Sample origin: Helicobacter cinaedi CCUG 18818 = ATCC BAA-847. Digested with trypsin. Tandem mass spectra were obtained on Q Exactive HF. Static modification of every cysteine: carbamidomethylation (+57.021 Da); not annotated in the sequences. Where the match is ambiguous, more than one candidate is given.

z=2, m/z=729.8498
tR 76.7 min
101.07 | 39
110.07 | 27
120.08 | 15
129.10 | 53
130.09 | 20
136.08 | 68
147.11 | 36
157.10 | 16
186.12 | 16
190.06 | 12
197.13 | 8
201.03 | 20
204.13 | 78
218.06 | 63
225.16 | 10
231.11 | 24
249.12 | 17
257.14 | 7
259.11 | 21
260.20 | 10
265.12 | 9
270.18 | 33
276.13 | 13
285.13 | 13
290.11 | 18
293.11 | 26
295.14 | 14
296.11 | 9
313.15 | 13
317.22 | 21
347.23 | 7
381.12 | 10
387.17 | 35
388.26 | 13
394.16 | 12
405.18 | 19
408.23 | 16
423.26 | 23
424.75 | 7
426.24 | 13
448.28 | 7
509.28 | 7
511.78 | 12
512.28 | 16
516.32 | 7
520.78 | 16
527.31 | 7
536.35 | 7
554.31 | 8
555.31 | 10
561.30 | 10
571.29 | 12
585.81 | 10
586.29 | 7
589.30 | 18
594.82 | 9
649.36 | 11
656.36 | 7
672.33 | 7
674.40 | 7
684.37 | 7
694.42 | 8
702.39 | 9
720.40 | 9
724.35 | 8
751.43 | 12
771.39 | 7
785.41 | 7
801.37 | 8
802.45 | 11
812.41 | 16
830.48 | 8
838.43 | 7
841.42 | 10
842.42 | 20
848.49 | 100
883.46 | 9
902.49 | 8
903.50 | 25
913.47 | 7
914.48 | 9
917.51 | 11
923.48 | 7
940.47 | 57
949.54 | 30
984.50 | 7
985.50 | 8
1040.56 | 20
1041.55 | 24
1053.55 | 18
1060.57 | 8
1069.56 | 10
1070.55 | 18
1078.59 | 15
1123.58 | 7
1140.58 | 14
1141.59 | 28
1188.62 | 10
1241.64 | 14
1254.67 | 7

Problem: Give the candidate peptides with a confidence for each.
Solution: GCYETPGGTIYLK
Conf.: very strong

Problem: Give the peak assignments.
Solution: 129.10 = y1-18; 130.09 = y1-17; 136.08 = Y immonium; 147.11 = y1; 190.06 = a2; 218.06 = b2; 260.20 = y2; 313.15 = internal TPGG; 381.12 = b3; 394.16 = internal YET; 423.26 = y3; 424.75 = y8^2; 426.24 = internal PGGTI; 589.30 = internal PGGTIY; 694.42 = y6; 751.43 = y7; 830.48 = y8-18; 848.49 = y8; 949.54 = y9; 1060.57 = y10-18; 1078.59 = y10; 1241.64 = y11